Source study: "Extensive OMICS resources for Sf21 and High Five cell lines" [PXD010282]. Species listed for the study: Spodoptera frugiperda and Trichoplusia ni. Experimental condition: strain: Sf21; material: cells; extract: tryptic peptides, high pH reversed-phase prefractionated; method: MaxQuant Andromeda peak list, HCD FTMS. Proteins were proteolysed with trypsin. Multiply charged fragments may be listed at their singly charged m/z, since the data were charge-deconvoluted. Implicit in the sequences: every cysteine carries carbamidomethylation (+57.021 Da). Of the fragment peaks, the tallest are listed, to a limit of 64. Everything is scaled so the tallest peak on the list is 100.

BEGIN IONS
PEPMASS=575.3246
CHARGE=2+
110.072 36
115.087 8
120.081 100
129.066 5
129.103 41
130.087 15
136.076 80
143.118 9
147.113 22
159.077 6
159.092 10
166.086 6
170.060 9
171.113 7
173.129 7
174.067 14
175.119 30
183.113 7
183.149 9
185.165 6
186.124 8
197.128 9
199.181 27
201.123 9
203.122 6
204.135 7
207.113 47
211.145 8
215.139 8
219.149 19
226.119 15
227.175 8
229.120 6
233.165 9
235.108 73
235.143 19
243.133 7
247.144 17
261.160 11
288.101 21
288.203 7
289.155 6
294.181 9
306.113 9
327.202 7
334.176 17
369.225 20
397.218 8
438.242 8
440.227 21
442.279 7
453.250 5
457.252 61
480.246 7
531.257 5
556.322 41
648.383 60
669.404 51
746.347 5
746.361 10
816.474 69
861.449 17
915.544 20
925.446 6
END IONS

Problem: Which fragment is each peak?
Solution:
imm(F)	120.081
imm(Y)	136.076
b2	235.108
y7	816.474
y4	457.252
y6	669.404
a2	207.113
y5	556.322
y1	175.119
y4-NH3	440.227
y8	915.544
internal VF-CO	219.149
b3	334.176
internal VF	247.144
internal PQ	226.119
internal FI	261.160
internal FI-CO	233.165
internal AV-CO	143.118
internal VP	197.128
internal AV	171.113

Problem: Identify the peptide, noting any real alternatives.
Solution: YAVFIVPQGR
Assignment confidence: near certain

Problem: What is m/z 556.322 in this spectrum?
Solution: The ion y5 gives the peak at m/z 556.322; it corresponds to the last 5 residues (VPQGR), charge 1+.

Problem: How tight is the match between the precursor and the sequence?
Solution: Calculated m/z 575.3244 implies an error of +0.4 ppm.

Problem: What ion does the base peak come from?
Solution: The peak at m/z 120.081 belongs to imm(F), i.e. the immonium ion of phenylalanine.

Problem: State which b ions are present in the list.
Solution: b2 and b3.